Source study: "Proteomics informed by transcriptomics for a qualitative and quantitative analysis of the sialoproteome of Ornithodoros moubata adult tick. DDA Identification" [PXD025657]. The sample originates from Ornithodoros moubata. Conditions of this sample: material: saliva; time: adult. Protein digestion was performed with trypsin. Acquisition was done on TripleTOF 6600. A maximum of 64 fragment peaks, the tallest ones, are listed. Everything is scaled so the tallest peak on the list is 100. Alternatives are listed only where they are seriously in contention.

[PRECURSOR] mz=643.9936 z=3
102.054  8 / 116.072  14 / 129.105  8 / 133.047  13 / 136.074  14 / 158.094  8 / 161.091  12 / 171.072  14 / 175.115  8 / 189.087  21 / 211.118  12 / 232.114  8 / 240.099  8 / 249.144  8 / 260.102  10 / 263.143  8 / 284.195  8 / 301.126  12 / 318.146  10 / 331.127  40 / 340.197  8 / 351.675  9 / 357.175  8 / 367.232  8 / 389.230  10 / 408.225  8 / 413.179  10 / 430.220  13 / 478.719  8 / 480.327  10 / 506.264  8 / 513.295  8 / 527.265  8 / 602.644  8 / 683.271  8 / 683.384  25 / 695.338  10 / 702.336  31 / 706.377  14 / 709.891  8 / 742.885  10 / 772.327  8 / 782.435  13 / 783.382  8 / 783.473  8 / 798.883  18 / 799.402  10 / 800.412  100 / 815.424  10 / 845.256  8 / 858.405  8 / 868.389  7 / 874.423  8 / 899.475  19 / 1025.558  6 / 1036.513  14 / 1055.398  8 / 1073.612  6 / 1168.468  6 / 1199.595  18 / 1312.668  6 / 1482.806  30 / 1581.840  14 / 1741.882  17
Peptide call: STC[+57.0215]VAVIYHVPWQNQK [99%]
Modifications: carbamidomethylation on C3
Calculated monoisotopic mass: 1928.9567 Da
Matched intensity: 36%
Protein: Cystatin-2 (Q6QD55)
Organism: Ornithodoros moubata
Interpreted peaks:
102.054  8 [?] / 116.072  14 [?] / 129.105  8 [?] / 133.047  13 [?] / 136.074  14 [Y immonium] / 158.094  8 [?] / 161.091  12 [a2] / 171.072  14 [?] / 175.115  8 [?] / 189.087  21 [b2] / 211.118  12 [?] / 232.114  8 [?] / 240.099  8 [?] / 249.144  8 [?] / 260.102  10 [?] / 263.143  8 [?] / 284.195  8 [internal AVI] / 301.126  12 [?] / 318.146  10 [?] / 331.127  40 [?] / 340.197  8 [?] / 351.675  9 [?] / 357.175  8 [?] / 367.232  8 [?] / 389.230  10 [?] / 408.225  8 [?] / 413.179  10 [?] / 430.220  13 [?] / 478.719  8 [?] / 480.327  10 [?] / 506.264  8 [?] / 513.295  8 [?] / 527.265  8 [?] / 602.644  8 [?] / 683.271  8 [?] / 683.384  25 [?] / 695.338  10 [?] / 702.336  31 [?] / 706.377  14 [y11 2+] / 709.891  8 [?] / 742.885  10 [?] / 772.327  8 [?] / 782.435  13 [?] / 783.382  8 [y6-NH3] / 783.473  8 [?] / 798.883  18 [?] / 799.402  10 [?] / 800.412  100 [y6] / 815.424  10 [?] / 845.256  8 [?] / 858.405  8 [?] / 868.389  7 [?] / 874.423  8 [?] / 899.475  19 [y7] / 1025.558  6 [?] / 1036.513  14 [y8] / 1055.398  8 [?] / 1073.612  6 [?] / 1168.468  6 [?] / 1199.595  18 [y9] / 1312.668  6 [y10] / 1482.806  30 [y12] / 1581.840  14 [y13] / 1741.882  17 [y14]